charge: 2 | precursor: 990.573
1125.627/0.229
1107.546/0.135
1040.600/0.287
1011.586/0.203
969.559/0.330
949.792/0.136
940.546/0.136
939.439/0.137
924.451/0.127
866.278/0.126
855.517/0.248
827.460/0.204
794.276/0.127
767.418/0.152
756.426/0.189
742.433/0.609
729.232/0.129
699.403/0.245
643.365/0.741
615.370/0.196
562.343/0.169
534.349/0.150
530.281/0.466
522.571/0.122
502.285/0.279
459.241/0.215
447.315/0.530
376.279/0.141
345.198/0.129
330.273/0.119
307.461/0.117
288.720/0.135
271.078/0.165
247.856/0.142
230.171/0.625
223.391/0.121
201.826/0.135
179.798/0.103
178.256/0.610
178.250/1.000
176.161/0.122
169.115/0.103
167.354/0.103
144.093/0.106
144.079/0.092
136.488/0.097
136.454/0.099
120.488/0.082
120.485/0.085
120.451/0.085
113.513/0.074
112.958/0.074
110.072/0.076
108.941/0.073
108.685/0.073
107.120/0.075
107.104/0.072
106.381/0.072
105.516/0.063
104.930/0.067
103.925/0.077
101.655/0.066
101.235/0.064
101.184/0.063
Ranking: {"[TMT6plex]-DNALVLNAIAGHDAK[TMT6plex]": "99%"}
Modified residues: a TMT 6/10/11-plex tag on the N-terminus and a TMT 6/10/11-plex tag on K15
Molecular formula: C81[13C]8H148N22[15N]2O26
Explained intensity: 53%
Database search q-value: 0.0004
Source protein: Glutamyl-tRNA(Gln) amidotransferase subunit A (gatA, B8FP46)
Neutral mass: 1979.131 Da
Peak annotations: imm. H 110.072; tag ion 230.171; b1 345.198; y1 376.279; y2 447.315; b2 459.241; a3 502.285; b3 530.281; y3 562.343; a4 615.370; b4 643.365; y4 699.403; b5 742.433; y5 756.426; b13^2 767.418; y6 827.460; b6 855.517; y7 940.546; b7 969.559; y8 1011.586; b8 1040.600; y9 1125.627

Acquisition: Material from Desulfitobacterium hafniense DCB-2 was analysed. Recorded for this sample: strain: DCB-2; material: cells; extract: OFF-Gel peptide fraction; fraction: 04. For digestion, trypsin was used. Instrument = Orbitrap Fusion Lumos; fragmentation = HCD.